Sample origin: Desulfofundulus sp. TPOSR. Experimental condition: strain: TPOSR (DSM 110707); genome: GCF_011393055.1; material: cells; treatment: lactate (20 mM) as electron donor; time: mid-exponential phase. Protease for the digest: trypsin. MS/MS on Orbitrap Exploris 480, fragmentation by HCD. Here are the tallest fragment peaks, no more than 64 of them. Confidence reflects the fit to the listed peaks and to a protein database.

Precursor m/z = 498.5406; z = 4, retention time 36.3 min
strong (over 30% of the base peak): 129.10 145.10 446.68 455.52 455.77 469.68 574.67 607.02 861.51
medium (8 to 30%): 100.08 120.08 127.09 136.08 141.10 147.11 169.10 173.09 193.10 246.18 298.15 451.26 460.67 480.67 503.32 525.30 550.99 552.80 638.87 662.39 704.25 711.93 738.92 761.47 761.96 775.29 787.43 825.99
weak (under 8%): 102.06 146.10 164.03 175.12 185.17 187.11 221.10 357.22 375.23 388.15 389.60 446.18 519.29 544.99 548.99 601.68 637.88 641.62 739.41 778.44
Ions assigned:
y1 +K 147.11
y2 +V 246.18
y3 +E 375.23
y4 +K 503.32
y11++ 662.39
y12++ +V 711.93
y13++ +V 761.47
y14++ +E 825.99
y14+++ 550.99
y15++ +A 861.51
y15+++ 574.67
y16+++ +P 607.02
y16++++ 455.52
b2 +AT 173.09
y1-H2O 129.10
y3-H2O 357.22
a2 145.10
imm E 102.06
a2 isotope 146.10
y16++++ isotope 455.77
Rank 1: ATPAEVVHRVESLVKEVK 99%
Mods: none | Calculated mass: 1990.1211 Da | Intensity explained: 55% | Observed mass: 1990.133 Da | Order not fixed by the main ion series: A1-T2, H8-V14